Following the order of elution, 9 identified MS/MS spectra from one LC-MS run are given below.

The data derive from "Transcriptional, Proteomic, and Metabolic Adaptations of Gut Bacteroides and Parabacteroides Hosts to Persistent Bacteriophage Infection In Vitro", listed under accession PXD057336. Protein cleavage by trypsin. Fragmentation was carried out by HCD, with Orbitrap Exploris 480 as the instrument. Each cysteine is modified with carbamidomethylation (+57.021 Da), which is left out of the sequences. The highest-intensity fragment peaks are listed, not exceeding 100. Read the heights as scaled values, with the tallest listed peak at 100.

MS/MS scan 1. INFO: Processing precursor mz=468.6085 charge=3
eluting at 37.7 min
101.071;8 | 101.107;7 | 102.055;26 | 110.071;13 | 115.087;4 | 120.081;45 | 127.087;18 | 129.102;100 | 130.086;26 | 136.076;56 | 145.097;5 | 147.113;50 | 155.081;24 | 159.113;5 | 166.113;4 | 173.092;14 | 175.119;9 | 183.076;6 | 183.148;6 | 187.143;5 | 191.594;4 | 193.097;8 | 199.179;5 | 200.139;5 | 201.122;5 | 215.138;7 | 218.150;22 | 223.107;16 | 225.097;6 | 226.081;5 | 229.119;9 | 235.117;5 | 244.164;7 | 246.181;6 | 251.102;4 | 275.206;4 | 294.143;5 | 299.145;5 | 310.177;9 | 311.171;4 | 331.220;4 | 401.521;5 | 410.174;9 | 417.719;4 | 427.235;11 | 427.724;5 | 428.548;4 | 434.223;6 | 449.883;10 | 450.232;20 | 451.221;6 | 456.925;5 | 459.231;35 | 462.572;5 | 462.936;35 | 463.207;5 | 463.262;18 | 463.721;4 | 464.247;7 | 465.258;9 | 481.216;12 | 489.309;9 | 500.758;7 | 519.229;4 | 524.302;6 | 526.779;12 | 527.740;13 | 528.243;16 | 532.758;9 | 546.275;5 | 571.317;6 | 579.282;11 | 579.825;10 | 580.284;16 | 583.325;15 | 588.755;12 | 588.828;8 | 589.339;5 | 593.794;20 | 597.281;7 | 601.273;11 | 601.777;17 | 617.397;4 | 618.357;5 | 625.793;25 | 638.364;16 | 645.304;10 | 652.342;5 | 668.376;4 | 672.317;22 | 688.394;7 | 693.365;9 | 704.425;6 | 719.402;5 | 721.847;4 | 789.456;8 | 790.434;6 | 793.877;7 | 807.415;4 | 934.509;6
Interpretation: KVEIETSKASIAK
How sure: 99%
Mass error: +0.4 ppm
Precursor neutral mass: 1402.804 Da
Annotation: 147.113 is y1; 218.150 is y2; 489.309 is y5; 617.397 is y6; 704.425 is y7; 934.509 is y9; 524.302 is y10(2+); 588.828 is y11(2+); 638.364 is y12(2+); 129.102 is y1-H2O; 130.086 is y1-NH3; 200.139 is y2-H2O; 201.122 is y2-NH3; 579.825 is y11-H2O(2+); 101.107 is a1; 462.936 is p-NH3(3+); 102.055 is Imm-E

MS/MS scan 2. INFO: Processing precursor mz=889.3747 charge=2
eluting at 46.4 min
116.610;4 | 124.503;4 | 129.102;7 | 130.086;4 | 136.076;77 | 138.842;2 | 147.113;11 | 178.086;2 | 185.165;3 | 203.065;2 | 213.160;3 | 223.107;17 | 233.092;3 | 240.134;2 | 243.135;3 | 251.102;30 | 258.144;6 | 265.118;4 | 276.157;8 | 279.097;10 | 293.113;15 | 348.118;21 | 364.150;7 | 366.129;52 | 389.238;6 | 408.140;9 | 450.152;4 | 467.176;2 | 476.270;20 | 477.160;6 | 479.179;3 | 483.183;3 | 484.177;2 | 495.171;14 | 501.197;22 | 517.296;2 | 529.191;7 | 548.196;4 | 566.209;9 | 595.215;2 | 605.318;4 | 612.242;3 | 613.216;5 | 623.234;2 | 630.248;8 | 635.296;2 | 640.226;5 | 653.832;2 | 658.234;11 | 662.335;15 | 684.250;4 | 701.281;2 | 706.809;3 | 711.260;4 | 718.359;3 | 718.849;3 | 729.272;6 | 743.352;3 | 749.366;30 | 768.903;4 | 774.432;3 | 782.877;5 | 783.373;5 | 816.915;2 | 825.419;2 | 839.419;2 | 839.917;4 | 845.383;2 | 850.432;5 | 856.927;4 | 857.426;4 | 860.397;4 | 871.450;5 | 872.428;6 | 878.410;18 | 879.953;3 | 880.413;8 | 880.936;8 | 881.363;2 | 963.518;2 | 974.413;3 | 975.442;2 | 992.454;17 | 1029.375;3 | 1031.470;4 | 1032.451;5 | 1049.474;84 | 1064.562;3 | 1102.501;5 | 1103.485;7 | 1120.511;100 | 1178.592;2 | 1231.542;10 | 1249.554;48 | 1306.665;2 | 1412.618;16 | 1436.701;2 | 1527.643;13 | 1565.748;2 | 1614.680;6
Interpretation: YSDYEAGNESGESLEK
How sure: 99%
Mass error: +1.3 ppm
Precursor neutral mass: 1776.735 Da
Annotation: 147.113 is y1; 276.157 is y2; 389.238 is y3; 476.270 is y4; 605.318 is y5; 662.335 is y6; 749.366 is y7; 878.410 is y8; 992.454 is y9; 1049.474 is y10; 1120.511 is y11; 1249.554 is y12; 1412.618 is y13; 706.809 is y13(2+); 1527.643 is y14; 1614.680 is y15; 251.102 is b2; 366.129 is b3; 529.191 is b4; 658.234 is b5; 729.272 is b6; 1029.375 is b9; 129.102 is y1-H2O; 130.086 is y1-NH3; 258.144 is y2-H2O; 860.397 is y8-H2O; 1031.470 is y10-H2O; 1032.451 is y10-NH3; 1102.501 is y11-H2O; 1103.485 is y11-NH3; 1231.542 is y12-H2O; 233.092 is b2-H2O; 348.118 is b3-H2O; 640.226 is b5-H2O; 711.260 is b6-H2O; 223.107 is a2; 501.197 is a4; 701.281 is a6; 203.065 is internal SD; 243.135 is internal LE; 265.118 is internal YE-CO; 279.097 is internal DY; 293.113 is internal YE; 364.150 is internal YEA; 408.140 is internal DYE; 479.179 is internal DYEA; 495.171 is internal SDYE; 136.076 is Imm-Y

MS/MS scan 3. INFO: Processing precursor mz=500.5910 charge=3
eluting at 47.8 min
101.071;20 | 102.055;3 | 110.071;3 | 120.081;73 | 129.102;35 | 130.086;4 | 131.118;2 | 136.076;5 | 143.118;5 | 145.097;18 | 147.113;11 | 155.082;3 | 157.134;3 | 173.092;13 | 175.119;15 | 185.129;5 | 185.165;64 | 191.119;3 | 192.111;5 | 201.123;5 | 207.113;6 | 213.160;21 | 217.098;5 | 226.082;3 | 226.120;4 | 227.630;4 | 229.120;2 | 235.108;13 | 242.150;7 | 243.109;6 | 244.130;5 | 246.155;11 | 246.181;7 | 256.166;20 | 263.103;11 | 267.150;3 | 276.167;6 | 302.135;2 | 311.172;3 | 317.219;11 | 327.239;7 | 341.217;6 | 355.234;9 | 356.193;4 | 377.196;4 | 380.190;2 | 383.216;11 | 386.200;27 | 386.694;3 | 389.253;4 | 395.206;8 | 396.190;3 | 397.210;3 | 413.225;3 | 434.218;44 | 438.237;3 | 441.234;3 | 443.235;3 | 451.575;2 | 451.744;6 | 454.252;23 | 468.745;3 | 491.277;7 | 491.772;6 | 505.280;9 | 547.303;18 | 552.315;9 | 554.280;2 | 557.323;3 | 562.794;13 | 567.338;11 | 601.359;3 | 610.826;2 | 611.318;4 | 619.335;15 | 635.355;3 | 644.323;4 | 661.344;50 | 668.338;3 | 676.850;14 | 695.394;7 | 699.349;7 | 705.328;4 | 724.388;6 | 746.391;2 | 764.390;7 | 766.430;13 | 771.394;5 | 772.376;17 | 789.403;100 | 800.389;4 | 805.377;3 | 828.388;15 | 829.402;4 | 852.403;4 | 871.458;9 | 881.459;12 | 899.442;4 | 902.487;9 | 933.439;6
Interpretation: FDIDKDAQIAHAR
How sure: 99%
Mass error: -1.1 ppm
Precursor neutral mass: 1498.751 Da
Annotation: 175.119 is y1; 246.155 is y2; 383.216 is y3; 192.111 is y3(2+); 454.252 is y4; 227.630 is y4(2+); 567.338 is y5; 695.394 is y6; 766.430 is y7; 881.459 is y8; 441.234 is y8(2+); 505.280 is y9(2+); 562.794 is y10(2+); 619.335 is y11(2+); 413.225 is y11(3+); 676.850 is y12(2+); 263.103 is b2; 805.377 is b7; 933.439 is b8; 554.280 is y10-NH3(2+); 610.826 is y11-NH3(2+); 668.338 is y12-NH3(2+); 235.108 is a2; 101.071 is Imm-Q; 110.071 is Imm-H; 120.081 is Imm-F
Probable co-eluting peptide: VIQNIGMAR (2+, m/z 501.28): 213.160 is b2; 341.217 is b3; 377.196 is y3; 434.218 is y4; 547.303 is y5; 661.344 is y6; 789.403 is y7; 902.487 is y8

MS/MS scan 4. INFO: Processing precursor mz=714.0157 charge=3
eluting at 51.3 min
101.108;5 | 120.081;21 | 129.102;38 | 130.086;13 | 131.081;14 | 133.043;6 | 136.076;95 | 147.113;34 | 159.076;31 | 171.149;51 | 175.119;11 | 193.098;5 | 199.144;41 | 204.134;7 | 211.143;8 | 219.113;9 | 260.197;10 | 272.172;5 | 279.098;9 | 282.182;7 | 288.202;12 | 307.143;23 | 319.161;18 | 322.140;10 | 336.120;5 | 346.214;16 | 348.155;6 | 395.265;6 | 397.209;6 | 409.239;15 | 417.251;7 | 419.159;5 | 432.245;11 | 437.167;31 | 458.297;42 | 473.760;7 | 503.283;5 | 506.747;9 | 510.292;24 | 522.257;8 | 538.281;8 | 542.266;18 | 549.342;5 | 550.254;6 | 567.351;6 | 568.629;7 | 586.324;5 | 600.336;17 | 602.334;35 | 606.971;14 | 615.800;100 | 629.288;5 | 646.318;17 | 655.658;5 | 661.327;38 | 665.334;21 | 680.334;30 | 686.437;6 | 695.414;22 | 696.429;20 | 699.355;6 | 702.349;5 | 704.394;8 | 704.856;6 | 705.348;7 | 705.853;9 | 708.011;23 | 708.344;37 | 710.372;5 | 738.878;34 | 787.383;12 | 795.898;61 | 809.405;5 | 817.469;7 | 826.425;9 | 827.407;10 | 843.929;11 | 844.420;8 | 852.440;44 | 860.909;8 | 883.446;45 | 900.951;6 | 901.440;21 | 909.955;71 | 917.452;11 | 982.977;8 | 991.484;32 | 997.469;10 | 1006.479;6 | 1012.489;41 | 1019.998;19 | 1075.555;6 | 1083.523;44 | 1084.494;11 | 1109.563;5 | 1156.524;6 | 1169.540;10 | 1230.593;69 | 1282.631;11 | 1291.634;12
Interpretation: TGYDLNGKSEEEIRQICK
How sure: 99%
Mass error: -0.6 ppm
Precursor neutral mass: 2139.025 Da
Annotation: 147.113 is y1; 307.143 is y2; 704.394 is y5; 817.469 is y6; 409.239 is y6(2+); 473.760 is y7(2+); 1075.555 is y8; 538.281 is y8(2+); 1291.634 is y10; 646.318 is y10(2+); 710.372 is y11(2+); 738.878 is y12(2+); 795.898 is y13(2+); 852.440 is y14(2+); 909.955 is y15(2+); 606.971 is y15(3+); 991.484 is y16(2+); 661.327 is y16(3+); 1019.998 is y17(2+); 680.334 is y17(3+); 159.076 is b2; 322.140 is b3; 437.167 is b4; 550.254 is b5; 860.909 is b15(2+); 917.452 is b16(2+); 997.469 is b17(2+); 129.102 is y1-H2O; 130.086 is y1-NH3; 787.383 is y13-NH3(2+); 843.929 is y14-NH3(2+); 900.951 is y15-H2O(2+); 901.440 is y15-NH3(2+); 982.977 is y16-NH3(2+); 419.159 is b4-H2O; 131.081 is a2; 522.257 is a5; 708.011 is p-H2O(3+); 708.344 is p-NH3(3+); 279.098 is internal YD; 336.120 is internal GYD; 101.108 is Imm-K; 133.043 is Imm-C(cam); 136.076 is Imm-Y
Probable co-eluting peptide: VVFAEGSHPNMLK (2+, m/z 714.87): 199.144 is b2; 260.197 is y2; 346.214 is b3; 417.251 is b4; 602.334 is y5; 826.425 is y7; 827.407 is b8; 883.446 is y8; 1012.489 is y9; 1083.523 is y10; 1169.540 is b11; 1230.593 is y11; 1282.631 is b12

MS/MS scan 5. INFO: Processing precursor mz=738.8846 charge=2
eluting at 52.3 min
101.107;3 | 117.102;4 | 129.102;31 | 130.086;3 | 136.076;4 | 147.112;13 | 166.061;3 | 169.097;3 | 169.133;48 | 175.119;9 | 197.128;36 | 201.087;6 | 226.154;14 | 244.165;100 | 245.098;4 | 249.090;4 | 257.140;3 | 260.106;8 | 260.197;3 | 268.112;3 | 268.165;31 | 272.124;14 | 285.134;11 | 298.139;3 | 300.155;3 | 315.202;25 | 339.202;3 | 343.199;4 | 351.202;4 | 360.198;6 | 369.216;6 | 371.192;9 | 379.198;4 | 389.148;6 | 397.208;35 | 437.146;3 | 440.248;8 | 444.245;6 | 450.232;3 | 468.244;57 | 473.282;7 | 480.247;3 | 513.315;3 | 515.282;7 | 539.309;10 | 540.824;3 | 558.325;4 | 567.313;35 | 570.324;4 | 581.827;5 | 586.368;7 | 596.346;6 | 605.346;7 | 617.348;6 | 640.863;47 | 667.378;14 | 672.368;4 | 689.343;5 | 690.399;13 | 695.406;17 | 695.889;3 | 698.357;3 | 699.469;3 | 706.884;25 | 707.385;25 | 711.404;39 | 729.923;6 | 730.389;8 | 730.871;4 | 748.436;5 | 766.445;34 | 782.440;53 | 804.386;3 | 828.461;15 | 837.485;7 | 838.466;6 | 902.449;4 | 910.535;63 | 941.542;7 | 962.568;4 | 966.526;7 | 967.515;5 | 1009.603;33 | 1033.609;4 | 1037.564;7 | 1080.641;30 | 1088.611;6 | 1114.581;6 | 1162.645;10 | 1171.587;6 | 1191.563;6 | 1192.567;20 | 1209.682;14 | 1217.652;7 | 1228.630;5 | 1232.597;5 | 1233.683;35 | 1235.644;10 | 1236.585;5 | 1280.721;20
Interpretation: VCEFLGVNPEGKK
How sure: 90%
Mass error: +7.0 ppm
Source protein: Acetate kinase (ackA, A0A4Q5H830)
Precursor neutral mass: 1475.755 Da
Annotation: 147.112 is y1; 558.325 is y5; 672.368 is y6; 828.461 is y8; 941.542 is y9; 1088.611 is y10; 1217.652 is y11; 689.343 is y12(2+); 260.106 is b2; 389.148 is b3; 129.102 is y1-H2O; 130.086 is y1-NH3; 315.202 is y3-NH3; 444.245 is y4-NH3; 101.107 is Imm-K
Probable co-eluting peptide: M[+15.9949]TNGDNEIIIANR (2+, m/z 738.85): 175.119 is y1; 249.090 is b2; 360.198 is y3; 473.282 is y4; 586.368 is y5; 1114.581 is y10; 1228.630 is y11

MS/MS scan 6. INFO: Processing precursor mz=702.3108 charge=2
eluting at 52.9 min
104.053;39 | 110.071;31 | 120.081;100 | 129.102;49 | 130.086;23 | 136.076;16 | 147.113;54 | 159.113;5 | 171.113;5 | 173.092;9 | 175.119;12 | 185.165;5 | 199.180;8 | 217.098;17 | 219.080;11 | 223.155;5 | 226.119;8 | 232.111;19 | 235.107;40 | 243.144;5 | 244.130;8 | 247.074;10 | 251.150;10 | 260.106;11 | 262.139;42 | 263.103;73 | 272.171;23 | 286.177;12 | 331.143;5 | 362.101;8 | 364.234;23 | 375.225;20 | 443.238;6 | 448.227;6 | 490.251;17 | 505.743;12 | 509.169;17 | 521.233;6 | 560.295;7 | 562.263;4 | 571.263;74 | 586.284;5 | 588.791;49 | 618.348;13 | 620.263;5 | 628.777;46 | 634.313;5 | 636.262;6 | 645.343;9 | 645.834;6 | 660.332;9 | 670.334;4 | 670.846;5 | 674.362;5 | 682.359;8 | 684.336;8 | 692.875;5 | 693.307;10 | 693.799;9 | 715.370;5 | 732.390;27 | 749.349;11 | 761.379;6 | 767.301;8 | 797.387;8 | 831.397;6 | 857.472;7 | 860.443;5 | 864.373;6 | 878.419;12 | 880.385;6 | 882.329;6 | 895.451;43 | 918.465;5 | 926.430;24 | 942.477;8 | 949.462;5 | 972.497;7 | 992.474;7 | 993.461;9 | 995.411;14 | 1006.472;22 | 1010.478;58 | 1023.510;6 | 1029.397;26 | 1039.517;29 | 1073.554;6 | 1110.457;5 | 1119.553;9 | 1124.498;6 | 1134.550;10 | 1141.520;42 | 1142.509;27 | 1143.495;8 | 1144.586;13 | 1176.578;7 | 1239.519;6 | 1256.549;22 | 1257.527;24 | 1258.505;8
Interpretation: FDMDYNKDIDK
How sure: 99%
Mass error: -0.3 ppm
Source protein: Na(+)-translocating NADH-quinone reductase subunit F (nqrF, A0A415AR00)
Precursor neutral mass: 1402.607 Da
Annotation: 147.113 is y1; 262.139 is y2; 375.225 is y3; 490.251 is y4; 618.348 is y5; 732.390 is y6; 895.451 is y7; 448.227 is y7(2+); 1010.478 is y8; 505.743 is y8(2+); 1141.520 is y9; 571.263 is y9(2+); 1256.549 is y10; 628.777 is y10(2+); 263.103 is b2; 509.169 is b4; 1029.397 is b8; 129.102 is y1-H2O; 130.086 is y1-NH3; 244.130 is y2-H2O; 878.419 is y7-NH3; 992.474 is y8-H2O; 993.461 is y8-NH3; 1124.498 is y9-NH3; 562.263 is y9-H2O(2+); 235.107 is a2; 693.307 is p-H2O(2+); 693.799 is p-NH3(2+); 219.080 is internal DM-CO; 243.144 is internal NK; 247.074 is internal DM; 362.101 is internal DMD; 521.233 is internal DYNK; 104.053 is Imm-M; 120.081 is Imm-F; 136.076 is Imm-Y
Probable co-eluting peptide: LLHLEDELHQR (2+, m/z 701.88): 175.119 is y1; 364.234 is b3; 682.359 is y5; 797.387 is y6; 926.430 is y7; 1039.517 is y8; 1176.578 is y9

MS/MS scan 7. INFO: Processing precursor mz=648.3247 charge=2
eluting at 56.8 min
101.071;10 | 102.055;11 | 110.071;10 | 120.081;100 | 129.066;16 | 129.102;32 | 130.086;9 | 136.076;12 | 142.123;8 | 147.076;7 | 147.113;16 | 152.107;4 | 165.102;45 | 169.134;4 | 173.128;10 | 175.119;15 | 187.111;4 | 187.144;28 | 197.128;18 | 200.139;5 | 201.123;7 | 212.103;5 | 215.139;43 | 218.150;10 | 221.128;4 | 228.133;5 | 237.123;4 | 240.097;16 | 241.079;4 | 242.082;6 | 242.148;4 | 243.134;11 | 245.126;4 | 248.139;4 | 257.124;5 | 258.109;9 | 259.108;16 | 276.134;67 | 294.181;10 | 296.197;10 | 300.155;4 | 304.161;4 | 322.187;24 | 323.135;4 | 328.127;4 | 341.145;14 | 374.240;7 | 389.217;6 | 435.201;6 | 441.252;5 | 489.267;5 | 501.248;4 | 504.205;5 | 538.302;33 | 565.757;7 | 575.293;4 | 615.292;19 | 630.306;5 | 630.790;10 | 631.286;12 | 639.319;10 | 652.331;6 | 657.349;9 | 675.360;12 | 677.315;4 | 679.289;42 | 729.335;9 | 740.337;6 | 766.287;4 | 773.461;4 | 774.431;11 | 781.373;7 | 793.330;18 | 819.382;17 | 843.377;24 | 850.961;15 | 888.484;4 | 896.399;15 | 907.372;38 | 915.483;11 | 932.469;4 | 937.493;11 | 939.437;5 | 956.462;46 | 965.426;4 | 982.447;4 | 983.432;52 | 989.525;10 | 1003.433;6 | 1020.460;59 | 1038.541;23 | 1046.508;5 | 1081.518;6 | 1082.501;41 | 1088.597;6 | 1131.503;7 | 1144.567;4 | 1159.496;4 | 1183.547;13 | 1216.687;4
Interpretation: EQTYVHPFFK
How sure: 99%
Mass error: +0.2 ppm
Precursor neutral mass: 1294.635 Da
Annotation: 147.113 is y1; 294.181 is y2; 441.252 is y3; 538.302 is y4; 675.360 is y5; 774.431 is y6; 937.493 is y7; 1038.541 is y8; 258.109 is b2; 129.102 is y1-H2O; 130.086 is y1-NH3; 575.293 is y9-NH3(2+); 240.097 is b2-H2O; 241.079 is b2-NH3; 341.145 is b3-H2O; 504.205 is b4-H2O; 740.337 is b6-H2O; 102.055 is a1; 639.319 is p-H2O(2+); 501.248 is internal TYVH; 101.071 is Imm-Q; 110.071 is Imm-H; 120.081 is Imm-F; 136.076 is Imm-Y
Probable co-eluting peptide: FQLNNPM[+15.9949]MER (2+, m/z 648.30): 175.119 is y1; 276.134 is b2; 304.161 is y2; 389.217 is b3; 435.201 is y3; 679.289 is y5; 793.330 is y6; 907.372 is y7; 1020.460 is y8

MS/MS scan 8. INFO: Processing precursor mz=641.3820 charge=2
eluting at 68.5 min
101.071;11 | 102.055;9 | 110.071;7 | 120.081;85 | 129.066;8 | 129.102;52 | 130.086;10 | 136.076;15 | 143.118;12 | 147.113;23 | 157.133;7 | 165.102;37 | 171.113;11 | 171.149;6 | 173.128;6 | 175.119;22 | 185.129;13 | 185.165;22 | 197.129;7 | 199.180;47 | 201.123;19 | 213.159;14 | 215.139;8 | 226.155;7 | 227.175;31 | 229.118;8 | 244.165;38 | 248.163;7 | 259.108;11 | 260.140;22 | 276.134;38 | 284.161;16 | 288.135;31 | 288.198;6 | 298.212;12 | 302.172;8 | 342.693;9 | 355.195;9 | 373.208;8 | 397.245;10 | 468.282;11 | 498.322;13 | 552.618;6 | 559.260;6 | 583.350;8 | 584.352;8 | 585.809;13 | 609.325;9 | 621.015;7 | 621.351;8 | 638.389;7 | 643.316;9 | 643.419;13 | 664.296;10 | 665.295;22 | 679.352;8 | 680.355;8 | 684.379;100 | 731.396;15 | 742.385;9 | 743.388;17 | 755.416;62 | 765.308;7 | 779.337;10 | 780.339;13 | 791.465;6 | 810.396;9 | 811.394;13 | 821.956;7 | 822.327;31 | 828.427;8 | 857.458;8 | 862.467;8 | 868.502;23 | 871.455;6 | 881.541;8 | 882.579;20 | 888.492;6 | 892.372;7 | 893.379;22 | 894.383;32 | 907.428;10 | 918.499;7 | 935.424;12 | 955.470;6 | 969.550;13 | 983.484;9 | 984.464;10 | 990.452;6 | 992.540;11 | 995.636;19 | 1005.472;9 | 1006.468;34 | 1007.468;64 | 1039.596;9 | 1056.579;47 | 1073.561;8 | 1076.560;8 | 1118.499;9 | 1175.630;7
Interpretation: TWIGIKPELPK
How sure: 90%
Mass error: +0.1 ppm
Precursor neutral mass: 1280.749 Da
Annotation: 147.113 is y1; 244.165 is y2; 583.350 is y5; 881.541 is y8; 288.135 is b2; 129.102 is y1-H2O; 130.086 is y1-NH3; 226.155 is y2-H2O; 468.282 is y4-H2O; 260.140 is a2; 102.055 is Imm-E

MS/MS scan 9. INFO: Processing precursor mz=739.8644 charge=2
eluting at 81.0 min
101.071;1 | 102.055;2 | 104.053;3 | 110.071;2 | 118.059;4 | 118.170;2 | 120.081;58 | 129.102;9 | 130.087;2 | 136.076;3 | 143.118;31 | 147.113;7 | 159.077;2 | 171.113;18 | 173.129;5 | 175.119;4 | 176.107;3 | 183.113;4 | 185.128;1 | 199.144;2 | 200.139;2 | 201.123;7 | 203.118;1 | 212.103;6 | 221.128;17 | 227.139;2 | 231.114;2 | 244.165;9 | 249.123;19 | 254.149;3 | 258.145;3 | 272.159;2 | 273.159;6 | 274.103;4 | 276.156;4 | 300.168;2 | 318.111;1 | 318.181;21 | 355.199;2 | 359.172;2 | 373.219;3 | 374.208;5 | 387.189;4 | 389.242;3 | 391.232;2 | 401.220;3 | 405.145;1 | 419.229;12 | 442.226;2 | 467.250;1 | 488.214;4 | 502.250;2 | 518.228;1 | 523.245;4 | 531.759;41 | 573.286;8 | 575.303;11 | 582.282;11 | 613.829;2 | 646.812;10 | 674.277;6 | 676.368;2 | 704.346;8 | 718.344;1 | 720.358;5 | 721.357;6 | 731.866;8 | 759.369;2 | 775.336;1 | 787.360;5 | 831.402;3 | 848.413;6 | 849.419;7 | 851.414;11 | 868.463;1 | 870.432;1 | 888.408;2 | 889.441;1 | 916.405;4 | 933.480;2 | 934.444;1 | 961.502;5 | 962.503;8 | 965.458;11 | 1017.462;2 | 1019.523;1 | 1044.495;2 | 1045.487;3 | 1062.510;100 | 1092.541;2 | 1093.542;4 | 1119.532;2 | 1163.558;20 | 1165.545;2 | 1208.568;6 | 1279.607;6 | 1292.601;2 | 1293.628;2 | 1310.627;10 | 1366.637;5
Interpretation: LSADMLQFAEEPK
How sure: 99%
Mass error: +1.3 ppm
Precursor neutral mass: 1477.714 Da
Annotation: 147.113 is y1; 244.165 is y2; 502.250 is y4; 573.286 is y5; 720.358 is y6; 848.413 is y7; 961.502 is y8; 1092.541 is y9; 201.123 is b2; 272.159 is b3; 387.189 is b4; 518.228 is b5; 759.369 is b7; 129.102 is y1-H2O; 130.087 is y1-NH3; 227.139 is y2-NH3; 355.199 is y3-H2O; 183.113 is b2-H2O; 254.149 is b3-H2O; 173.129 is a2; 274.103 is internal SAD; 318.111 is internal ADM; 405.145 is internal SADM; 488.214 is internal DMLQ; 101.071 is Imm-Q; 102.055 is Imm-E; 104.053 is Imm-M; 120.081 is Imm-F